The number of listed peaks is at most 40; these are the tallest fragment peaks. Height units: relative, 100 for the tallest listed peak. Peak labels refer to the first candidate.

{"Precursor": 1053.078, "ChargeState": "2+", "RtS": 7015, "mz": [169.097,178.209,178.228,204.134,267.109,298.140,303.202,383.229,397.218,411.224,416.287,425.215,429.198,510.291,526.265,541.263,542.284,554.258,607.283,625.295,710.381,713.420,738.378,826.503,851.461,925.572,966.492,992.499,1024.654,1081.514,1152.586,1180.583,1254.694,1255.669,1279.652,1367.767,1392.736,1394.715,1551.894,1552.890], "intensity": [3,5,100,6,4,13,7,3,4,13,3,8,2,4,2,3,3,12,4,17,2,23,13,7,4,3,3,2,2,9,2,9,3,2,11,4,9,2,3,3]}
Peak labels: 169.10 = internal PA | 204.13 = y2 | 267.11 = internal HE | 298.14 = internal PAE | 303.20 = y3 | 397.22 = a4 | 411.22 = internal LPAE | 416.29 = y4 | 425.22 = b4 | 429.20 = internal DDVV | 510.29 = internal PAEIV | 526.27 = a5 | 541.26 = b10^2 | 554.26 = b5 | 607.28 = b6-H2O | 625.30 = b6 | 710.38 = a7 | 713.42 = y7 | 738.38 = b7 | 826.50 = y8 | 851.46 = b8 | 925.57 = y9 | 966.49 = b9 | 1081.51 = b10 | 1152.59 = a11 | 1180.58 = b11 | 1254.69 = y12 | 1279.65 = b12 | 1367.77 = y13 | 1392.74 = b13 | 1551.89 = y15 | 1552.89 = y15 isotope
Best candidate: TSVHEAILDDVVLPAEIVGK (confidence 0.99)
Mods: none; Elemental formula: C94H157N23O31; Calculated monoisotopic mass: 2104.1416 Da; Bond coverage: 13 of 19; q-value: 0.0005; Measured neutral mass: 2104.141 Da; Order taken from the database: T1-H4, P14-E16, G19-K20

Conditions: organism=Arabidopsis thaliana. The study asks whether the Arabidopsis histone chaperone ASF1 works with the HIRA (H3.3) or CAF-1 (H3.1) deposition pathway. Immunoprecipitation-mass spectrometry of tagged ASF1A and ASF1B from inflorescences identified interacting proteins, alongside genetic, chromatin and transcriptomic analyses of asf1 mutants. Recorded for this sample: strain: Col-0; method: IP-MS, 140 min gradient, Orbitrap. Protein digestion was performed with trypsin. Peptide fragmentation: HCD.